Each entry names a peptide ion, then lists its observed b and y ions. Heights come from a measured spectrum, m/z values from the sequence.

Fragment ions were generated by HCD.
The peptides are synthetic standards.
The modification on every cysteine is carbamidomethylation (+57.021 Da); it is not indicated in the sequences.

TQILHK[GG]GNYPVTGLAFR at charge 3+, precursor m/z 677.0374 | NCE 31
Mz 175.119 Int 6 "y1+"
Mz 230.114 Int 44 "b2+"
Mz 322.187 Int 3 "y2+"
Mz 343.198 Int 12 "b3+"
Mz 393.224 Int 6 "y3+"
Mz 430.753 Int 26 "y8++"
Mz 456.282 Int 3 "b4+"
Mz 503.775 Int 5 "b8++"
Mz 506.309 Int 5 "y4+"
Mz 512.285 Int 5 "y9++"
Mz 563.330 Int 31 "y5+"
Mz 585.307 Int 15 "b9++"
Mz 593.341 Int 6 "b5+"
Mz 633.833 Int 5 "b10++"
Mz 664.378 Int 95 "y6+"
Mz 683.367 Int 5 "b11++"
Mz 718.886 Int 3 "y12++"
Mz 763.446 Int 30 "y7+"
Mz 787.415 Int 15 "y13++"
Mz 835.478 Int 5 "b6+"
Mz 843.957 Int 12 "y14++"
Mz 860.499 Int 100 "y8+"
Mz 892.500 Int 7 "b7+"
Mz 900.499 Int 17 "y15++"
Mz 1006.543 Int 11 "b8+"
Mz 1023.562 Int 8 "y9+"
Mz 1137.605 Int 4 "y10+"
Mz 1169.606 Int 19 "b9+"
Mz 1194.627 Int 4 "y11+"

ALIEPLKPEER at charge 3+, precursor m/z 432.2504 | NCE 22
Mz 185.128 Int 18 "b2+"
Mz 265.632 Int 2 "y4++"
Mz 298.213 Int 3 "b3+"
Mz 304.162 Int 3 "y2+"
Mz 329.680 Int 1 "y5++"
Mz 427.255 Int 1 "b4+"
Mz 434.748 Int 63 "y7++"
Mz 499.269 Int 22 "y8++"
Mz 530.257 Int 9 "y4+"
Mz 555.811 Int 100 "y9++"
Mz 612.353 Int 10 "y10++"
Mz 658.352 Int 2 "y5+"
Mz 868.489 Int 6 "y7+"

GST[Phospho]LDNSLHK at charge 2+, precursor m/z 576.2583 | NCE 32
Mz 145.061 Int 8 "b2+"
Mz 147.113 Int 18 "y1+"
Mz 284.172 Int 29 "y2+"
Mz 326.075 Int 14 "b3+"
Mz 357.182 Int 3 "y6++"
Mz 397.256 Int 5 "y3+"
Mz 413.725 Int 12 "y7++"
Mz 484.288 Int 9 "y4+"
Mz 554.186 Int 1 "b5+"
Mz 598.331 Int 32 "y5+"
Mz 713.358 Int 100 "y6+"
Mz 826.442 Int 53 "y7+"
Mz 1005.404 Int 2 "b9+"
Mz 1007.456 Int 1 "y8+"

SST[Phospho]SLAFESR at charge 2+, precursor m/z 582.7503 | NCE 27
Mz 175.071 Int 16 "b2+"
Mz 175.119 Int 6 "y1+"
Mz 262.151 Int 14 "y2+"
Mz 356.085 Int 6 "b3+"
Mz 361.695 Int 3 "y6++"
Mz 391.194 Int 20 "y3+"
Mz 443.117 Int 5 "b4+"
Mz 538.262 Int 48 "y4+"
Mz 556.201 Int 3 "b5+"
Mz 609.299 Int 100 "y5+"
Mz 722.383 Int 34 "y6+"
Mz 809.415 Int 30 "y7+"
Mz 990.429 Int 6 "y8+"

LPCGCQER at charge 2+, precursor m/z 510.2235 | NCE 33
Mz 175.119 Int 6 "y1+"
Mz 211.144 Int 4 "b2+"
Mz 304.162 Int 1 "y2+"
Mz 371.175 Int 2 "b3+"
Mz 405.155 Int 7 "y6++"
Mz 432.220 Int 2 "y3+"
Mz 453.681 Int 100 "y7++"
Mz 592.251 Int 3 "y4+"
Mz 649.272 Int 23 "y5+"
Mz 809.303 Int 33 "y6+"
Mz 906.356 Int 9 "y7+"